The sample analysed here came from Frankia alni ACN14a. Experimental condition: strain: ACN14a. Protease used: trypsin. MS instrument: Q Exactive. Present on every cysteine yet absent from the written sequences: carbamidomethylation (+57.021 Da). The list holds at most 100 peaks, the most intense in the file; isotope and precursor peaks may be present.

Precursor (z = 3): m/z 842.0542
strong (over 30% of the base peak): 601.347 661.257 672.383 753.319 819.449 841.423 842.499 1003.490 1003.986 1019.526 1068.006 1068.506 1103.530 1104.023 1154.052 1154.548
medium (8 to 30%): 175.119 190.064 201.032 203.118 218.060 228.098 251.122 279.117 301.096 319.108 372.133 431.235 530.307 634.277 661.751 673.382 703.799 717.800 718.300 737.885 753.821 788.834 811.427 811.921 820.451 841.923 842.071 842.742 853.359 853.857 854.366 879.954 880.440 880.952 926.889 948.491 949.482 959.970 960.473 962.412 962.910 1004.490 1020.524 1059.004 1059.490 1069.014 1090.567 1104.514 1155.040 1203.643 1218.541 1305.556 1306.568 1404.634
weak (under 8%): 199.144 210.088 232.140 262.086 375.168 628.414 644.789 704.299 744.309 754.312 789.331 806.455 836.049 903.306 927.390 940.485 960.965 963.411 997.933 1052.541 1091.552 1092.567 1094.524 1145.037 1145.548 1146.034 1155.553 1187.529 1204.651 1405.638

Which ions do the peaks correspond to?
1003.490 y18^2
1103.530 y20^2
1154.548 y21^2 13C
1104.023 y20^2 13C
1003.986 y18^2 13C
1154.052 y21^2
1068.006 y19^2
1068.506 y19^2 13C
672.383 y7
819.449 y8
1019.526 y10
601.347 y6
661.257 b11^2
753.319 b13^2
1155.040 y21^2 13C2
948.491 y9
853.359 b15^2
218.060 b2
1090.567 y11
175.119 y1
431.235 y4
811.427 y15^2
530.307 y5
753.821 b13^2 13C
717.800 b12^2
1004.490 y18^2 13C2
960.473 y17^2 13C
853.857 b15^2 13C
820.451 y8 13C
788.834 b14^2
1069.014 y19^2 13C2
319.108 b3
959.970 y17^2
879.954 y16^2
737.885 y14^2
962.412 b17^2
811.921 y15^2 13C
301.096 b3-H2O
1059.490 y19-NH3^2
1203.643 y12
962.910 b17^2 13C
854.366 b15^2 13C2
926.889 b16^2
372.133 b4-H2O
718.300 b12^2 13C
1059.004 y19-H2O^2
190.064 a2
1020.524 y10 13C
673.382 y7 13C
1145.548 y21-NH3^2
262.086 int(CT)
927.390 b16^2 13C
997.933 b18^2
789.331 b14^2 13C
836.049 parent-H2O^3
903.306 b8
1145.037 y21-H2O^2
1204.651 y12 13C
963.411 b17^2 13C2
1094.524 y20-H2O^2
744.309 b13-H2O^2

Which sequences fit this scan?
GCTAESCHFRDLAAEFAAVGAQR
Estimated confidence: very strong, 99%

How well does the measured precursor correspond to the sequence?
theoretical_mz=842.0534; error=+1.0 ppm.

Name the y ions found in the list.
y1, y4, y5, y6, y7, y8, y9, y10, y11, y12, y14, y15, y16, y17, y18, y19, y20 and y21.

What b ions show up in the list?
b2, b3, b8, b11, b12, b13, b14, b15, b16, b17 and b18.

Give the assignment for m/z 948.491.
The ion observed at m/z 948.491 is y9. It represents the last 9 residues (EFAAVGAQR), charge 1+.